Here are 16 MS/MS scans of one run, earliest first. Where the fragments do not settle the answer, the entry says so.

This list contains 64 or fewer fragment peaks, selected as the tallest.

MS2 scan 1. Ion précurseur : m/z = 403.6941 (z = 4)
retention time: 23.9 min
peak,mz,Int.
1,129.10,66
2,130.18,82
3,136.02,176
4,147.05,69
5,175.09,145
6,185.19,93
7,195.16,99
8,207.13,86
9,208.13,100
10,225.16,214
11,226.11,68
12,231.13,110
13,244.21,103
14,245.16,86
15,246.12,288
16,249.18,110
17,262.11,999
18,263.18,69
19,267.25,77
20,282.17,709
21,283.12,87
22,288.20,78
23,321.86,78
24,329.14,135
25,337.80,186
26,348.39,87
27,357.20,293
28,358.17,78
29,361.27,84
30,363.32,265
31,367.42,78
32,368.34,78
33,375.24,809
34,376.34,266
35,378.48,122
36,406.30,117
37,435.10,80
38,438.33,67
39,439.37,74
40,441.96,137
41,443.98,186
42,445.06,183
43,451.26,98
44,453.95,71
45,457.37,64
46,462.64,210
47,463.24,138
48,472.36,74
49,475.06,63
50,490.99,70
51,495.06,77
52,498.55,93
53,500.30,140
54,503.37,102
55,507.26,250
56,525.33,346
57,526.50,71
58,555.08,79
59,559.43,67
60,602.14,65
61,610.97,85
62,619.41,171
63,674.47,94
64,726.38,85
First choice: no reliable match
Measured neutral mass: 1610.747 Da

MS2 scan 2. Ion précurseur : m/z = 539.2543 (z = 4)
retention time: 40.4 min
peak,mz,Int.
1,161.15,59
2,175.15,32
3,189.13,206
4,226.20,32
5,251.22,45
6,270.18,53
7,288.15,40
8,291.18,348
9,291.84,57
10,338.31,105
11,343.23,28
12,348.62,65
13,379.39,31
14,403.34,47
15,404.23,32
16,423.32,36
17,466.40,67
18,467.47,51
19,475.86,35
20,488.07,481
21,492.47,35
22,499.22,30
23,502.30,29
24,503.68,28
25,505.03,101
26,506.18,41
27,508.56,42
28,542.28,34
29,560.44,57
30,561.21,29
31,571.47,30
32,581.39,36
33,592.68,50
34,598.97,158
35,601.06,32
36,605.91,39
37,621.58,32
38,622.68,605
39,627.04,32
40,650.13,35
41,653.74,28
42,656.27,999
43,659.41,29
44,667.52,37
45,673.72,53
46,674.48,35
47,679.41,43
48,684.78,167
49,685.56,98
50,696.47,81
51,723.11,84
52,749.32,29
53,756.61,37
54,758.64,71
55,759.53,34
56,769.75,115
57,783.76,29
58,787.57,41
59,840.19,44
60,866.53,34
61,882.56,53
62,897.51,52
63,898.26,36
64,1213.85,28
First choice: TSTADYASFKVTGEN(+0.98)DKYR
Reliability: confident, 98%
Also possible: none in contention
Molecular formula: C93H140N24O35
Precursor error: -1.5 ppm
Share of listed intensity explained: 56%
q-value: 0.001
Measured neutral mass: 2152.988 Da
Peak labels: 161.15 [a2], 175.15 [y1], 189.13 [b2], 291.18 [y4^2], 338.31 [y2], 343.23 [b4-H2O], 466.40 [y3], 581.39 [y4], 598.97 [y15^3], 605.91 [y10^2], 622.68 [y16^3], 656.27 [y17^3], 696.47 [y5], 723.11 [y12^2], 758.64 [y13^2], 787.57 [b15^2], 840.19 [y14^2], 882.56 [y7], 897.51 [y15^2]

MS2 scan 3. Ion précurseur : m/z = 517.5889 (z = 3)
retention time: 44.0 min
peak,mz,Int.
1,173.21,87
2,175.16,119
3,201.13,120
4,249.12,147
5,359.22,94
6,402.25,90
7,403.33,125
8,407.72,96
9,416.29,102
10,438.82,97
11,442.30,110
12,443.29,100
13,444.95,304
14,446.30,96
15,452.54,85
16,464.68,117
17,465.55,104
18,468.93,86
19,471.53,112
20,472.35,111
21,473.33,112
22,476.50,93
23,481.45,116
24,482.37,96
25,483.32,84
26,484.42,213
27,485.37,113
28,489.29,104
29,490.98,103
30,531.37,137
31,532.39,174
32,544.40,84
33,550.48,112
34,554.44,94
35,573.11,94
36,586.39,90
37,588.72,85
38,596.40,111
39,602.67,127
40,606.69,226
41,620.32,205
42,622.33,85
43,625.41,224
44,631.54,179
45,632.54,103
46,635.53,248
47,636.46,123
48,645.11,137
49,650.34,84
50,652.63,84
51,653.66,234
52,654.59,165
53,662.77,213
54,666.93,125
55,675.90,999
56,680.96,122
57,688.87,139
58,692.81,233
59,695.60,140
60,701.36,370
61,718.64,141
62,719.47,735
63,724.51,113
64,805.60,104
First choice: ISTSEEVC(+71.04)SFHLK
Reliability: fairly confident, 85%
Also possible: anything else - doubtful, 15%
Molecular formula: C67H107N17O23S
Precursor error: +0.1 ppm
Share of listed intensity explained: 26%
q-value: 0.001
Measured neutral mass: 1549.745 Da
Peak labels: 173.21 [a2], 201.13 [b2], 403.33 [y6^2], 544.40 [y4], 625.41 [y10^2], 631.54 [y5], 675.90 [y11^2], 719.47 [y12^2]

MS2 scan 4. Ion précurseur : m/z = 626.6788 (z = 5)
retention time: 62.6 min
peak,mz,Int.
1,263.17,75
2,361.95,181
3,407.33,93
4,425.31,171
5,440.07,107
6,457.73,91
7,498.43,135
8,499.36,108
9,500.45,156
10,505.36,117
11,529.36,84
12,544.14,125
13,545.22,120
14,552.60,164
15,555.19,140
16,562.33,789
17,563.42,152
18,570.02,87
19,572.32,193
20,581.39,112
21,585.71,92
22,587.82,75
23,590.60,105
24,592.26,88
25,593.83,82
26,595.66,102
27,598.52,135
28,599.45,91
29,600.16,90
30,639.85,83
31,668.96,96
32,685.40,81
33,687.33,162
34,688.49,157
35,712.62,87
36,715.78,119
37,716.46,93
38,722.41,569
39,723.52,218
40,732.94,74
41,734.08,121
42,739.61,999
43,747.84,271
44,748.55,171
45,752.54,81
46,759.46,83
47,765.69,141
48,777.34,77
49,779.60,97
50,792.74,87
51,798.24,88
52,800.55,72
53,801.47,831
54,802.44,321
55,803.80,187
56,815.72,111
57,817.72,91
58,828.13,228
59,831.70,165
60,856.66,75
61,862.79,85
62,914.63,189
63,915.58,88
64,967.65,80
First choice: HSTVFDNLPNPDDRKDYELLC(+57.02)GDNTR with a calcium ion in place of two protons (+37.947 Da); the site is not settled
Reliability: tentative, 40%
Also possible: anything else - tentative, 60%
Measured neutral mass: 3128.358 Da
Peak labels: 407.33 [b4-H2O], 425.31 [b4], 505.36 [y4], 562.33 [y5], 572.32 [b5], 687.33 [b6], 722.41 [y6], 723.52 [y6+i], 739.61 [y18^3], 777.34 [y19^3], 801.47 [b7], 802.44 [b7+i]

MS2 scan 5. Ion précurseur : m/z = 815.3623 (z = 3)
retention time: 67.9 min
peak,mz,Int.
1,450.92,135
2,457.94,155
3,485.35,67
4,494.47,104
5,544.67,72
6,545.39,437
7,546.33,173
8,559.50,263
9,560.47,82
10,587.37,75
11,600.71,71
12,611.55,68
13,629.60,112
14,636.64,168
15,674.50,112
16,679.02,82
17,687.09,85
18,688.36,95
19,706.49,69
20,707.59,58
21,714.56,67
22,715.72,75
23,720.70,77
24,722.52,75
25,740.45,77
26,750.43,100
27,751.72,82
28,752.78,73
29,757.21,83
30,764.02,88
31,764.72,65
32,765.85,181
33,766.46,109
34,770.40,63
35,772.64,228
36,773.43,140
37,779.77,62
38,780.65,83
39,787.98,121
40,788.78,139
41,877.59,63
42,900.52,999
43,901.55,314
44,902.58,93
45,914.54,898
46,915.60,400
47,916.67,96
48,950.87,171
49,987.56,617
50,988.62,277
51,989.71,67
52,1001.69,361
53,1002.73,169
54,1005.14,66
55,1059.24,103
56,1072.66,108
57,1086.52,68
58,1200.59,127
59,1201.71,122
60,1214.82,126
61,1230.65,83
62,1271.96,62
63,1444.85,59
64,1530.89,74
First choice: SWDHLTC(+57.02)TAQGWSPEE(+14.02)PC(+57.02)LR
Reliability: tentative, 40%
Also possible: SWD(+14.02)HLTC(+57.02)TAQGWSPEEPC(+57.02)LR - doubtful, 25%; SWDHLTC(+57.02)TAQGWSPE(+14.02)EPC(+57.02)LR - doubtful, 20%; anything else - doubtful, 15%
The doubt is over which residue is modified.
Measured neutral mass: 2443.065 Da
Peak labels, taking the likeliest candidate: 450.92 [b7^2], 457.94 [y7^2], 545.39 [y4], 546.33 [y4+i], 629.60 [b11^2], 687.09 [y11^2], 688.36 [y5], 740.45 [b6], 764.02 [y13-H2O^2], 765.85 [b13^2], 900.52 [b7], 901.55 [b7+i], 914.54 [y7], 915.60 [y7+i], 950.87 [b16^2 or y16-H2O^2], 1001.69 [y8], 1002.73 [y8+i], 1072.66 [b9], 1200.59 [b10], 1530.89 [b13]

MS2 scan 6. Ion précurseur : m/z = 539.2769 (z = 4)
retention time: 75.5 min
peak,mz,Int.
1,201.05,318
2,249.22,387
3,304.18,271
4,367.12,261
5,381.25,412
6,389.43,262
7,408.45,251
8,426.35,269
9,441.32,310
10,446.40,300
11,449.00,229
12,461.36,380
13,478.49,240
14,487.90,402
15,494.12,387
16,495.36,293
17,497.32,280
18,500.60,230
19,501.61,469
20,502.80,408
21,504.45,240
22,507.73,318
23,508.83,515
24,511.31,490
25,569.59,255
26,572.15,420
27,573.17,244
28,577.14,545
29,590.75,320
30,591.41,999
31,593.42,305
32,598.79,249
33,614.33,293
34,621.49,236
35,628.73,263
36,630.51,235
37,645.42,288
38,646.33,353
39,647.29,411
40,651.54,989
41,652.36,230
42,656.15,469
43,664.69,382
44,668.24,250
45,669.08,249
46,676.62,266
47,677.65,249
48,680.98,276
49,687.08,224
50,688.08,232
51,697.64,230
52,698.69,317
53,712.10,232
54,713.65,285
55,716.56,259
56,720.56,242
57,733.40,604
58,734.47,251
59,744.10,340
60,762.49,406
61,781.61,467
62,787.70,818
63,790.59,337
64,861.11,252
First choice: GTYIPVPVVSELQSGKWGAK, carrying a calcium ion in place of two protons (+37.947 Da) at an undetermined site
Reliability: fairly confident, 90%
Also possible: none in contention
Measured neutral mass: 2153.078 Da
Peak labels: 304.18 [b3-H2O], 461.36 [y4], 507.73 [b10^2], 508.83 [y14^3], 590.75 [b11^2], 646.33 [y6], 647.29 [b12^2], 664.69 [y12^2], 733.40 [y7], 734.47 [y7+i], 762.49 [y14^2]

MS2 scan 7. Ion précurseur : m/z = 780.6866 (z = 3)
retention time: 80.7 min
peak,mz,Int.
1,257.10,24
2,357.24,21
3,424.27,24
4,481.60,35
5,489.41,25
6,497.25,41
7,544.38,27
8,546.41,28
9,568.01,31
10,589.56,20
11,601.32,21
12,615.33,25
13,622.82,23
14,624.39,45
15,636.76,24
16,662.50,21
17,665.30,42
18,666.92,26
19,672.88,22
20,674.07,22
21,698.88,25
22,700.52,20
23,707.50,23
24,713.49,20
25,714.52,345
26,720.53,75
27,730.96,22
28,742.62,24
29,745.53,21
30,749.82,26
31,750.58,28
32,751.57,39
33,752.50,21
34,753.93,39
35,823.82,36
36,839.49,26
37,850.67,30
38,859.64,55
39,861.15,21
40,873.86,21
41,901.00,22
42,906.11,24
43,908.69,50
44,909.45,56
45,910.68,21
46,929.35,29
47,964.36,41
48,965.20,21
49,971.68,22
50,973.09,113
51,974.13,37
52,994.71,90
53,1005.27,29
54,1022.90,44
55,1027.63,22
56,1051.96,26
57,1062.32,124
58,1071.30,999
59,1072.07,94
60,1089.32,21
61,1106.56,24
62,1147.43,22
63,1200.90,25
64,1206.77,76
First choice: no peptide assigned
Measured neutral mass: 2339.038 Da

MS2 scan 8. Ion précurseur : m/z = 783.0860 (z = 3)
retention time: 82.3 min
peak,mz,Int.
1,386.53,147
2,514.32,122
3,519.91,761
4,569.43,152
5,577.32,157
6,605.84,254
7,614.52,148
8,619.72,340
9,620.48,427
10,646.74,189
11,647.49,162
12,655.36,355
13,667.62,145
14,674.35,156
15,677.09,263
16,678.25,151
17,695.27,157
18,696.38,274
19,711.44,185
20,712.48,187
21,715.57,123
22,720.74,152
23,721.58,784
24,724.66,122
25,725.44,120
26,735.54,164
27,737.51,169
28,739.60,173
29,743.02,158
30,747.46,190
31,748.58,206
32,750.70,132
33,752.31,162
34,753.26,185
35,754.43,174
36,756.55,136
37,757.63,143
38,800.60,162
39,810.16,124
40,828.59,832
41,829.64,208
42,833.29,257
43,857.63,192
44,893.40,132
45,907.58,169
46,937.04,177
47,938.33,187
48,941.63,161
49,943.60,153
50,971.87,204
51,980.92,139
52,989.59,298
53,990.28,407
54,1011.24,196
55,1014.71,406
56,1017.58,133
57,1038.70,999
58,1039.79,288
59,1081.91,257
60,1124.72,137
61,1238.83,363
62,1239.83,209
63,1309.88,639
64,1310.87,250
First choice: unidentified
Measured neutral mass: 2346.236 Da

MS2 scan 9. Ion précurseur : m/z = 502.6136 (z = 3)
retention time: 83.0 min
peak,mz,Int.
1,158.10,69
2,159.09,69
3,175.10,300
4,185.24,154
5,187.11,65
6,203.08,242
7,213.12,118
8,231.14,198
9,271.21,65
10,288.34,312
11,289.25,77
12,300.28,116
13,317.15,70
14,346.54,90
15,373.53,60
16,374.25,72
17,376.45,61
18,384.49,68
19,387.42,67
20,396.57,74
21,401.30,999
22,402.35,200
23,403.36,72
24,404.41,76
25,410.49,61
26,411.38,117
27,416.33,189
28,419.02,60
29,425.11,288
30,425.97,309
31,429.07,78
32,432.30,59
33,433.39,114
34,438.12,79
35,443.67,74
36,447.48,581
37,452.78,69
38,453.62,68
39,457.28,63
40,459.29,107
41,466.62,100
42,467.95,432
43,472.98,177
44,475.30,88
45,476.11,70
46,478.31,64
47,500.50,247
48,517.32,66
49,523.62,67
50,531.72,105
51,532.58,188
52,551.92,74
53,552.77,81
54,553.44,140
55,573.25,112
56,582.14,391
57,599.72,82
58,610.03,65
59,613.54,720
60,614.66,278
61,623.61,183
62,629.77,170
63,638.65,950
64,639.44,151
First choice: TELVVPSELVLLR + a calcium ion in place of two protons (+37.947 Da) (site open)
Reliability: fairly confident, 90%
Also possible: none in contention
Measured neutral mass: 1504.819 Da
Peak labels: 175.10 [y1], 203.08 [a2], 213.12 [b2-H2O], 231.14 [b2], 271.21 [y2-NH3], 288.34 [y2], 401.30 [y3], 402.35 [y3+i], 447.48 [b8^2], 500.50 [y4], 532.58 [y9^2], 553.44 [b10^2], 582.14 [y10^2], 613.54 [y5], 614.66 [y5+i], 638.65 [y11^2]

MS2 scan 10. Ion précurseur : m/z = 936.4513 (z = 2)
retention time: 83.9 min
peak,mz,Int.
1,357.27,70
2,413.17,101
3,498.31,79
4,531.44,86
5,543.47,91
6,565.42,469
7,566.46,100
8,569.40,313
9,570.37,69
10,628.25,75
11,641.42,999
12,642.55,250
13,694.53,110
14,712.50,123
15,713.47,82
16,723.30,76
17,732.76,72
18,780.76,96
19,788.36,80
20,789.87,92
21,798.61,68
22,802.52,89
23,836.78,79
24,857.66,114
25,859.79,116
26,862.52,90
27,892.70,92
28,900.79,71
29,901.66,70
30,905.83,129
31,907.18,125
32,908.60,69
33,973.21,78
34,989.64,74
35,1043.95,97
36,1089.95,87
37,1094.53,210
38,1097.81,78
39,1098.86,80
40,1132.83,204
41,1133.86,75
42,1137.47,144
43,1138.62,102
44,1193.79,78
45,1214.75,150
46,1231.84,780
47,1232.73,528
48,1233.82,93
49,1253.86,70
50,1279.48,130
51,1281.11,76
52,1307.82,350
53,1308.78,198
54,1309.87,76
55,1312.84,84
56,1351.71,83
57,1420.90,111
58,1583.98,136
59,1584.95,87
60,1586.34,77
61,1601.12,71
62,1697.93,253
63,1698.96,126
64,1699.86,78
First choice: LYNLDVFQYELYNR with a sodium ion in place of a proton (+21.982 Da); the site is not settled
Reliability: fairly confident, 90%
Also possible: none in contention
Measured neutral mass: 1870.888 Da
Peak labels: 565.42 [y4], 566.46 [y4+i], 641.42 [b5], 642.55 [b5+i], 694.53 [y5], 712.50 [a6], 732.76 [y11-H2O^2], 798.61 [y12^2], 857.66 [y6], 1132.83 [y8], 1133.86 [y8+i], 1214.75 [y9-NH3], 1231.84 [y9], 1232.73 [y9+i], 1307.82 [b10], 1308.78 [b10+i], 1351.71 [y10-NH3], 1420.90 [b11], 1583.98 [b12], 1584.95 [b12+i], 1697.93 [b13], 1698.96 [b13+i]

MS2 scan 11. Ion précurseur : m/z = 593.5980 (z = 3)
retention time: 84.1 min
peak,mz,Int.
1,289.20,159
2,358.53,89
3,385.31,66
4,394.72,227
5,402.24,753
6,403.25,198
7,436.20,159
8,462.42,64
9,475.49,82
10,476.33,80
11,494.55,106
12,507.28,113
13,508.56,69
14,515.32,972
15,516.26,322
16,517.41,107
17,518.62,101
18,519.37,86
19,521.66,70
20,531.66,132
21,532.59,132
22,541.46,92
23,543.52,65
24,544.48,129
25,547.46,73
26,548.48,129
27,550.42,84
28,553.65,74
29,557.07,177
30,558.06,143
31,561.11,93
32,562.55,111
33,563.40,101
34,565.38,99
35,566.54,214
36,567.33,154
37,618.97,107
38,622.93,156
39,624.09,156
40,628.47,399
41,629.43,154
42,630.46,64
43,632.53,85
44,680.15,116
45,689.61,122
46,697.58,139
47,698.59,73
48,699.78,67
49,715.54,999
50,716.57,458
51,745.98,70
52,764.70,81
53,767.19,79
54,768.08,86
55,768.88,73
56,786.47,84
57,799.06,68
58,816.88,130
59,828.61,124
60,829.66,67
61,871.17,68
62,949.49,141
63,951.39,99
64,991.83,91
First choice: M(+15.99)PC(+57.02)TEDYLSLILNR plus a potassium ion in place of a proton (+37.956 Da), site not determined
Reliability: fairly confident, 90%
Also possible: none in contention
Measured neutral mass: 1777.772 Da
Peak labels: 289.20 [y2], 385.31 [y3-NH3], 402.24 [y3], 403.25 [y3+i], 515.32 [y4], 516.26 [y4+i], 628.47 [y5], 629.43 [y5+i], 689.61 [b11^2], 715.54 [y6], 716.57 [y6+i], 745.98 [b12^2], 768.08 [y12^2], 816.88 [y13^2], 828.61 [y7], 829.66 [y7+i], 951.39 [b7]

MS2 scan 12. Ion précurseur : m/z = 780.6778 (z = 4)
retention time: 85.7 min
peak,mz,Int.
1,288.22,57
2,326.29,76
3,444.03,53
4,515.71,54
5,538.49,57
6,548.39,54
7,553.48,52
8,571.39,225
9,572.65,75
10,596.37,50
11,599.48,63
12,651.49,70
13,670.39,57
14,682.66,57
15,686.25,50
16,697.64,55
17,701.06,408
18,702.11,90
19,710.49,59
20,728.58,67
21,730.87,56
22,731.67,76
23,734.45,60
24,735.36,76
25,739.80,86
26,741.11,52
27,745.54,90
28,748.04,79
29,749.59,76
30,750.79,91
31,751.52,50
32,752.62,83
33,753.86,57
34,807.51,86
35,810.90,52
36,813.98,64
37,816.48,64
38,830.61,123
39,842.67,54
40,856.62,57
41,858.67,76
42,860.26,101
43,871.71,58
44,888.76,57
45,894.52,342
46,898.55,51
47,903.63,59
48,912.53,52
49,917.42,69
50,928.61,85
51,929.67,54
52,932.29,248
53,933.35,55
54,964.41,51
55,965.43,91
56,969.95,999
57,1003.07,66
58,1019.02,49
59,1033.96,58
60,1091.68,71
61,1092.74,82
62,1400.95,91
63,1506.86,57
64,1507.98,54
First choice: IVLLNESFHPLNELVPLVYIEDPKGNR picked at isotope +1
Reliability: tentative, 55%
Also possible: IVLLNESFHPLNELVPLVYIEDPKGN(+0.98)R - doubtful, 30%; IVLLNESFHPLN(+0.98)ELVPLVYIEDPKGNR - doubtful, 15%
The extra dalton could be deamidation or an isotope peak.
Measured neutral mass: 3118.682 Da (M+1 peak)
Peak labels, taking the likeliest candidate: 326.29 [b3], 553.48 [b5], 571.39 [y5], 682.66 [b6], 701.06 [y12^2], 750.79 [y13^2], 751.52 [b7-H2O], 752.62 [b7-NH3], 860.26 [b15^2], 871.71 [y15^2], 894.52 [y23^3], 898.55 [b8-H2O], 928.61 [y8], 929.67 [y8+i], 932.29 [y24^3], 965.43 [b17^2], 969.95 [y25^3], 1091.68 [y9], 1400.95 [y12], 1506.86 [b13], 1507.98 [b13+i]

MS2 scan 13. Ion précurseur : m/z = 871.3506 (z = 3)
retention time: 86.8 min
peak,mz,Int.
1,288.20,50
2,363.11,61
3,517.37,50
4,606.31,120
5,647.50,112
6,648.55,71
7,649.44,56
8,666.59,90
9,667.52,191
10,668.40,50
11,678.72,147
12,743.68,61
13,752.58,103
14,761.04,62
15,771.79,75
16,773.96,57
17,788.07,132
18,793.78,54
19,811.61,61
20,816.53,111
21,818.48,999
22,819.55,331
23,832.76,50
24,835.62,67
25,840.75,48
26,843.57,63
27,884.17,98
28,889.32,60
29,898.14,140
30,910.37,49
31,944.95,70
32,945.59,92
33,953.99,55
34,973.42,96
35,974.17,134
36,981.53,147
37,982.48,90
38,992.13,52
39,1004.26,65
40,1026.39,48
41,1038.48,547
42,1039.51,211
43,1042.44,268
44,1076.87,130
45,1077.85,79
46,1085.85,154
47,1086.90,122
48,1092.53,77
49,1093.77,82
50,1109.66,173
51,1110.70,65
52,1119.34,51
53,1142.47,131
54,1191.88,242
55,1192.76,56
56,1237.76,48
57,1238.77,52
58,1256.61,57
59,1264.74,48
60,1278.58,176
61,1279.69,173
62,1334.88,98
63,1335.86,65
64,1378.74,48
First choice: unknown
Measured neutral mass: 2611.030 Da

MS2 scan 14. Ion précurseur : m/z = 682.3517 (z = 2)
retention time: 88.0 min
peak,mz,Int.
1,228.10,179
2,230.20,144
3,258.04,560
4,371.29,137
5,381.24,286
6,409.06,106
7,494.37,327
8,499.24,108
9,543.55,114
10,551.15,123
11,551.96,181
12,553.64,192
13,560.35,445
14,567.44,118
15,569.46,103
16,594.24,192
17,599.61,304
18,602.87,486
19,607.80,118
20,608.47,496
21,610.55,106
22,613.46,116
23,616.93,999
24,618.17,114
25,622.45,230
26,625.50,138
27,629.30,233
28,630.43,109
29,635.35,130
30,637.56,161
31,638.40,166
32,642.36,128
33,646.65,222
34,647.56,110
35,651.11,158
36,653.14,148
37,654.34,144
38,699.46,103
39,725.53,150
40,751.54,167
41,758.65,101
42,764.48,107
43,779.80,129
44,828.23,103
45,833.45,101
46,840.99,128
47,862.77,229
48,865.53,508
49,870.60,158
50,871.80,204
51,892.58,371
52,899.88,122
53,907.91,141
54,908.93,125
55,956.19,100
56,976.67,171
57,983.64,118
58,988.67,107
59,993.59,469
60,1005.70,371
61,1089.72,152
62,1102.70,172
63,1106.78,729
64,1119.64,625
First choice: no reliable match
Measured neutral mass: 1362.689 Da

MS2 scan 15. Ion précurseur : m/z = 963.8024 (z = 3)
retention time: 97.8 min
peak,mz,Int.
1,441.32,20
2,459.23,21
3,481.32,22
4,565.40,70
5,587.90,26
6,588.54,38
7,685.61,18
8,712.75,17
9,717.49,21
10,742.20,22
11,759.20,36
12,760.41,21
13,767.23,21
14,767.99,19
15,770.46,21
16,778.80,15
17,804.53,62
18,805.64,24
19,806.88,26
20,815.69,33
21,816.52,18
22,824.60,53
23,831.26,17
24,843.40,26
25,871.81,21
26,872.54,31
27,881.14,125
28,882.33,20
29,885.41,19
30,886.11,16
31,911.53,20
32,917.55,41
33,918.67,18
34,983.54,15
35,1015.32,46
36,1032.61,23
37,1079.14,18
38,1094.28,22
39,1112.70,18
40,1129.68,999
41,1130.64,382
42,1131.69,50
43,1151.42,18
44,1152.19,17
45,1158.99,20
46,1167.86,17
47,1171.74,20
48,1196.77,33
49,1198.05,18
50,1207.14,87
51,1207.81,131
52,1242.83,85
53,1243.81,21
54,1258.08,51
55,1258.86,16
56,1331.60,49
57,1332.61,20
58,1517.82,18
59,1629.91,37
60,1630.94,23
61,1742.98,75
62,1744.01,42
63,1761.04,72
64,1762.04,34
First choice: EVFTPSSIFQDNFLIPDISEPGTWK with a sodium ion in place of a proton (+21.982 Da); the site is not settled
Reliability: fairly confident, 90%
Also possible: none in contention
Measured neutral mass: 2888.385 Da
Peak labels: 565.40 [y10^2], 588.54 [y5], 717.49 [y6], 759.20 [b13-H2O^2], 804.53 [y7], 805.64 [y7+i], 815.69 [b14-H2O^2], 824.60 [b14^2], 881.14 [b15^2], 917.55 [y8], 918.67 [y8+i], 1015.32 [y17^2], 1032.61 [y9], 1129.68 [y10], 1130.64 [y10+i], 1207.14 [y21^2], 1242.83 [y11], 1243.81 [y11+i], 1258.08 [y22^2], 1331.60 [y23^2], 1629.91 [b14-H2O], 1630.94 [b14-H2O+i], 1742.98 [b15-H2O], 1744.01 [b15-H2O+i], 1761.04 [b15], 1762.04 [b15+i]

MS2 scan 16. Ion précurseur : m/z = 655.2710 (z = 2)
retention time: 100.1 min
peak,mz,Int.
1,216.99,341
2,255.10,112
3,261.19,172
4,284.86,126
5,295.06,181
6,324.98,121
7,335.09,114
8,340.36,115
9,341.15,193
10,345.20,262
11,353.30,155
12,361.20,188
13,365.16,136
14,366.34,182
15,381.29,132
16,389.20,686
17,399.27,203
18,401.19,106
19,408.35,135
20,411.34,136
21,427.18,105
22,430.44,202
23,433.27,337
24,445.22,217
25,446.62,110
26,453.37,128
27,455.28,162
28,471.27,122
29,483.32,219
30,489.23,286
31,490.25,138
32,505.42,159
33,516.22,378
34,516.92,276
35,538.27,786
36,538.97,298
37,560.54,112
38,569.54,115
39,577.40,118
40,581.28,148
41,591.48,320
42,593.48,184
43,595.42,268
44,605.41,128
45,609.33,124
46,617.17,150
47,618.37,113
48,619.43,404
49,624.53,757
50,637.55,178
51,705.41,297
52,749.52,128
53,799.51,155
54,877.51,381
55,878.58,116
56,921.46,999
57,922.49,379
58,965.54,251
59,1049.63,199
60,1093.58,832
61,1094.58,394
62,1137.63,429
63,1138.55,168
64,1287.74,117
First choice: no reliable match
Measured neutral mass: 1308.527 Da

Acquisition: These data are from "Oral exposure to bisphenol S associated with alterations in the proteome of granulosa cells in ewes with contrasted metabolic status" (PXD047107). The origin of the sample is Ovis aries. Sample conditions: strain: Ile-de-France; material: granulosa cells from preovulatory follicles; fraction: gel band 1. The peptides come from proteins digested with trypsin. Instrument of acquisition: LTQ Orbitrap Velos. Fragment masses are of low resolution, good to about 0.5 m/z.